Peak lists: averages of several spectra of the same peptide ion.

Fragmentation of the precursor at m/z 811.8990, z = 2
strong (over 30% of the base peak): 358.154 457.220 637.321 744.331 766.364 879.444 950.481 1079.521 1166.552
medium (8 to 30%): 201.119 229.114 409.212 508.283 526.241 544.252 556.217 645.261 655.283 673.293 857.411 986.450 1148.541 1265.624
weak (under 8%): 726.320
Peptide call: DLEVSEALEEVSFR
Certainty: confident, 99%
Next best: none
Modified residues: none
Molecular formula: C70H111N17O27
Intensity explained: 97%
Bonds covered: 10 of 13
Fragment ions: 358.154 = b3, 1166.552 = y10, 766.364 = y6, 950.481 = y8, 879.444 = y7, 637.321 = y5, 1079.521 = y9, 744.331 = b7, 457.220 = b4, 409.212 = y3, 508.283 = y4, 1265.624 = y11, 544.252 = b5, 655.283 = b6-18, 229.114 = b2, 201.119 = a2, 857.411 = b8, 673.293 = b6, 1148.541 = y10-18, 526.241 = b5-18, 986.450 = b9, 726.320 = b7-18

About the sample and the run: The sample was taken from Zea mays. The data were collected using CID fragmentation.